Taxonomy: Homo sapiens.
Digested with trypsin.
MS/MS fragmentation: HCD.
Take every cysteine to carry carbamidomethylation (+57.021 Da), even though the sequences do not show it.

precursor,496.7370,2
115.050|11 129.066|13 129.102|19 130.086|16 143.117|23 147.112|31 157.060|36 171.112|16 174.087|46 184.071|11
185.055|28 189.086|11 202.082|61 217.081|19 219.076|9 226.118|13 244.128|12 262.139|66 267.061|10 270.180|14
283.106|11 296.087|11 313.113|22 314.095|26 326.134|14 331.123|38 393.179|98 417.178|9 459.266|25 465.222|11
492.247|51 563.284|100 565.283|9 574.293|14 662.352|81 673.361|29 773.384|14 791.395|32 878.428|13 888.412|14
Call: NSEVAVMDK
Confidence: 99%
Mods: none; Elemental formula: C40H69N11O16S; Matched intensity: 79%; Bonds covered: 8 of 8; Protein match: Apoptosis-stimulating of p53 protein 2 (TP53BP2, Q13625); Position in protein: 295-303; Measured neutral mass: 991.459 Da; Order not fixed by the main ion series: none
Peak identities:
563.28: y5
393.18: y3
662.35: y6
262.14: y2
202.08: b2
492.25: y4
174.09: a2
331.12: b3
791.40: y7
147.11: y1
185.06: b2-NH3
314.10: b3-NH3
143.12: int. VA-CO
313.11: b3-H2O
129.10: y1-H2O
217.08: int. SE
171.11: int. VA
130.09: y1-NH3
270.18: int. VAV
773.38: y7-H2O
878.43: y8
244.13: y2-H2O
189.09: int. SE-CO
184.07: b2-H2O
417.18: int. AVMD